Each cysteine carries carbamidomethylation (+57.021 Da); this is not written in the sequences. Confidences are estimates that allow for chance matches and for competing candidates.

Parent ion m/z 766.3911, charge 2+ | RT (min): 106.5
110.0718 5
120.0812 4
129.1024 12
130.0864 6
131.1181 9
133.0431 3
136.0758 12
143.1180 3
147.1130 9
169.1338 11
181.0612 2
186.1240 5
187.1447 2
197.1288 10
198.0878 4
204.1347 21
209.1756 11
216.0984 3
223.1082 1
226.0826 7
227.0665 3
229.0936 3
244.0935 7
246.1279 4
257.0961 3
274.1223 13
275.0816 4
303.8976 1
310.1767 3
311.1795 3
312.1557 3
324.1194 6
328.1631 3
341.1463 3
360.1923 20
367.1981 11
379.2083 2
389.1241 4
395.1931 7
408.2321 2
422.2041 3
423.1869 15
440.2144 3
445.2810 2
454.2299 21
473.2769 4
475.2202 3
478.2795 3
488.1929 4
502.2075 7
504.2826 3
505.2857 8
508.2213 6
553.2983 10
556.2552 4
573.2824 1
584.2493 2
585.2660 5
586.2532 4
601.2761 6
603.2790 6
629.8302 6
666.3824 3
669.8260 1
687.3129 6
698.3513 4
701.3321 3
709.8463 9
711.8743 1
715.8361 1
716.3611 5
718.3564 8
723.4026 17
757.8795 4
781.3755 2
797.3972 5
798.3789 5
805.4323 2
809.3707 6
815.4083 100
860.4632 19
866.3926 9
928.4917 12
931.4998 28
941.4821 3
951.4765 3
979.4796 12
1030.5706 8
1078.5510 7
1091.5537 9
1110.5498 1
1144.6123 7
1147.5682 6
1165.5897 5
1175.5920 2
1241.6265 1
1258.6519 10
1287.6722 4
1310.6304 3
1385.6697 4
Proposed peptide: LCNNVAHGIVSYGK, probability 0.99
Monoisotopic mass: 1530.7613 Da
Precursor error: +4.1 ppm
Bond coverage: 13 of 13
Source protein: Cathepsin G (CTSG, P08311)
Organism: Homo sapiens
Neutral mass: 1530.768 Da
Explained peaks:
110.0718,imm. H
129.1024,y1-H2O+
130.0864,y1-NH3+
133.0431,imm. C(cam)
136.0758,imm. Y
147.1130,y1+
186.1240,y2-H2O+
204.1347,y2+
229.0936,internal-NN
246.1279,a2+
274.1223,b2+
275.0816,internal-CN
328.1631,internal-NNV
367.1981,y3+
379.2083,internal-AHGI
389.1241,internal-CNN
454.2299,y4+
488.1929,internal-CNNV
502.2075,b4+
553.2983,y5+
573.2824,a5+
584.2493,b5-NH3+
601.2761,b5+
629.8302,y12++
666.3824,y6+
701.3321,y13-NH3++
709.8463,y13++
723.4026,y7+
757.8795,parent-NH3++
781.3755,a7+
809.3707,b7+
860.4632,y8+
866.3926,b8+
931.4998,y9+
979.4796,b9+
1030.5706,y10+
1078.5510,b10+
1144.6123,y11+
1147.5682,b11-H2O+
1165.5897,b11+
1241.6265,y12-NH3+
1258.6519,y12+
1310.6304,b12-H2O+
1385.6697,b13+

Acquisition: The sample originates from Homo sapiens. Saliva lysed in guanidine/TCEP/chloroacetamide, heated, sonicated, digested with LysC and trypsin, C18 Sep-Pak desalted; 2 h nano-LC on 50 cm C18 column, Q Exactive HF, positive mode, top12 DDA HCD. Sample conditions: material: stimulated saliva; extract: LysC and trypsin digest; method: nano-LC C18 reversed phase, Q Exactive HF, top12 DDA HCD. The spectra were recorded with HCD fragmentation.